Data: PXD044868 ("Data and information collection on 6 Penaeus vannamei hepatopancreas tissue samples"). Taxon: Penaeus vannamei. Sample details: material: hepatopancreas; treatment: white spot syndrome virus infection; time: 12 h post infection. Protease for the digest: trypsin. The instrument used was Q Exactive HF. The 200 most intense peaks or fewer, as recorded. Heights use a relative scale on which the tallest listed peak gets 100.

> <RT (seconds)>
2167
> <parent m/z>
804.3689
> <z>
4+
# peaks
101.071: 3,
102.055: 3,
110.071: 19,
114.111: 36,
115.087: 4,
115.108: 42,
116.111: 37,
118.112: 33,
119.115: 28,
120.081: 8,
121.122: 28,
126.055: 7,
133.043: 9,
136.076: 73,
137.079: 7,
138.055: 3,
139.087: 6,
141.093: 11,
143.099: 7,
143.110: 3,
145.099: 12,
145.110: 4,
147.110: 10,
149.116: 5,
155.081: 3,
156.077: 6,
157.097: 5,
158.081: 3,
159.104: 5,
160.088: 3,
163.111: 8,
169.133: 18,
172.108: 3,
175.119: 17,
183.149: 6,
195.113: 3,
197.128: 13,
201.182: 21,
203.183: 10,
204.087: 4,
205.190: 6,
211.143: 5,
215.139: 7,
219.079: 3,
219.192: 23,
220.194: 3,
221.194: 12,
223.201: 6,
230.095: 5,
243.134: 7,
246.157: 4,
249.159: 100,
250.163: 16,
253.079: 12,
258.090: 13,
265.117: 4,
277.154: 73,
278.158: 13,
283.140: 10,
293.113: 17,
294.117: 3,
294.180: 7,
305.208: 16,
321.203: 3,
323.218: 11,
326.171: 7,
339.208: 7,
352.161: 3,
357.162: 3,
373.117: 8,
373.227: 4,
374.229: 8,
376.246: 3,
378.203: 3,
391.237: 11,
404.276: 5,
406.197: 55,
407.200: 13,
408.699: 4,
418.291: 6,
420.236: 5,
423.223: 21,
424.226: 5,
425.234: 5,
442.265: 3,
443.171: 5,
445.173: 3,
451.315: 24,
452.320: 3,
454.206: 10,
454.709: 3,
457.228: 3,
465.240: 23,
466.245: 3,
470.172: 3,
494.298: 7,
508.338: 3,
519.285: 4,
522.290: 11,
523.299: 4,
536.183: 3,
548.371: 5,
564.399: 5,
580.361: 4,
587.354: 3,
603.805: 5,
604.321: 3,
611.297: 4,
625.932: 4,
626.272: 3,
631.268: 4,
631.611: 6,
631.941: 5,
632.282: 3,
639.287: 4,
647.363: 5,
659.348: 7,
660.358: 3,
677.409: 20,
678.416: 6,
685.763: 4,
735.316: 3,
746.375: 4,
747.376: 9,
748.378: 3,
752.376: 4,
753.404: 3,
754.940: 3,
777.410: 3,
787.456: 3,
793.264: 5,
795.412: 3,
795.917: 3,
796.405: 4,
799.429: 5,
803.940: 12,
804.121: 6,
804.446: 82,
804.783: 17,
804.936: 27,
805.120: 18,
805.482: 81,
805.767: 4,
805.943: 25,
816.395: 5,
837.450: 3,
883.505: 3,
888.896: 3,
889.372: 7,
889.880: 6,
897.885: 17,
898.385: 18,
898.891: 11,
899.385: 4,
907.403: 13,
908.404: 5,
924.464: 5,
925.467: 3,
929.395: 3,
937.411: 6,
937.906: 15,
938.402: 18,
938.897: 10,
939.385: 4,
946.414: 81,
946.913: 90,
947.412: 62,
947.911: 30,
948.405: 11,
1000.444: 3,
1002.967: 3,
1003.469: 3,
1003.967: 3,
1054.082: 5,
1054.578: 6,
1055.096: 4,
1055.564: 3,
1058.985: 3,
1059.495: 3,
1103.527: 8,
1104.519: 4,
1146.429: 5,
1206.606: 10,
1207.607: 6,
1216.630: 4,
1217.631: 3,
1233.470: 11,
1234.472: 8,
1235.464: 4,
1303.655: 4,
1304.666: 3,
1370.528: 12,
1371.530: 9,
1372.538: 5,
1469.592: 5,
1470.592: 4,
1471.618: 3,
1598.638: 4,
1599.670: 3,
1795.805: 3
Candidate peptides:
* (itraq8)-C(cam)PGQC(cam)PVIPC(cam)PDC(cam)YPGQSC(cam)PEK(itraq8): 0.90
Mods: an iTRAQ 8-plex tag on the N-terminus, carbamidomethylation on C1, carbamidomethylation on C5, carbamidomethylation on C10, carbamidomethylation on C13, carbamidomethylation on C19 and an iTRAQ 8-plex tag on K22
Theoretical neutral mass: 3213.4635 Da
Error: -5.3 ppm
Matched intensity: 21%
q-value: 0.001
Peak identities: 101.071 is Q immonium, 102.055 is E immonium, 114.111 is reporter ion, 115.108 is reporter ion, 116.111 is reporter ion, 118.112 is reporter ion, 119.115 is reporter ion, 121.122 is reporter ion, 133.043 is C(cam) immonium, 136.076 is Y immonium, 137.079 is Y immonium isotope, 339.208 is y3^2+, 451.315 is y1, 452.320 is y1 isotope, 465.240 is b1, 466.245 is b1 isotope, 580.361 is y2, 603.805 is y8^2+, 677.409 is y3, 678.416 is y3 isotope, 747.376 is b4, 748.378 is b4 isotope, 837.450 is y4, 907.403 is b5, 908.404 is b5 isotope, 924.464 is y5, 925.467 is y5 isotope, 1103.527 is b7, 1206.606 is y8, 1207.607 is y8 isotope, 1216.630 is b8, 1217.631 is b8 isotope